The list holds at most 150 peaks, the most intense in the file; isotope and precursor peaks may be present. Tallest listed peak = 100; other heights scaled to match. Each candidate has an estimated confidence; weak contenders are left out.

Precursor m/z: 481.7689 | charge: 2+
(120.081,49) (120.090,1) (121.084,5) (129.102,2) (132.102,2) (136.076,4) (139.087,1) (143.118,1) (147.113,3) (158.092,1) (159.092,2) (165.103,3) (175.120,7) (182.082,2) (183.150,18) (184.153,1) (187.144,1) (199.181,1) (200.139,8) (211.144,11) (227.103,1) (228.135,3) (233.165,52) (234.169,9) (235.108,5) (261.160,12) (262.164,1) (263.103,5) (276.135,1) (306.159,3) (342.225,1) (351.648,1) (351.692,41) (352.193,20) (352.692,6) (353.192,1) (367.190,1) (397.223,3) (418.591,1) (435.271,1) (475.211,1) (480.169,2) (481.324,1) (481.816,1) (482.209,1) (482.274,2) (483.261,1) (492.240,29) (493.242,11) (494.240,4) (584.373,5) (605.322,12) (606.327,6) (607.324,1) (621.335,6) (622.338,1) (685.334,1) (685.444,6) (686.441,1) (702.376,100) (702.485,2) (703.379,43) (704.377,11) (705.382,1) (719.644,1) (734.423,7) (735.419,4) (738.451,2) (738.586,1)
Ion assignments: 120.081: immonium F; 121.084: immonium F isotope; 158.092: y1-NH3; 159.092: immonium W; 175.120: y1; 183.150: internal LP-CO; 184.153: internal LP-CO isotope; 211.144: internal LP; 233.165: a2; 234.169: a2 isotope; 261.160: b2; 262.164: b2 isotope; 306.159: y2; 351.692: y5^2+; 352.193: y5^2+ isotope; 352.692: y5^2+ 2nd isotope; 353.192: y5^2+ 3rd isotope; 397.223: internal PLW; 475.211: y3-NH3; 492.240: y3; 493.242: y3 isotope; 605.322: y4; 606.327: y4 isotope; 607.324: y4 2nd isotope; 702.376: y5; 703.379: y5 isotope; 704.377: y5 2nd isotope; 705.382: y5 3rd isotope
Best hit: FLPLWMR - 0.99
Precursor error: +2.6 ppm
Share of listed intensity explained: 83%
Cleavages seen: 5 of 6
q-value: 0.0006
Taxon: Homo sapiens
Precursor neutral mass: 961.523 Da
Termini: one end was not made by the enzyme
Order taken from the database: F1-L2

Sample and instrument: The analysed material came from Homo sapiens. Experimental condition: material: tracheal aspirate; clinical group: intubated premature infant with lung injury. Cleaved with trypsin. The fragmentation method was HCD, and the measurements were made on Q Exactive.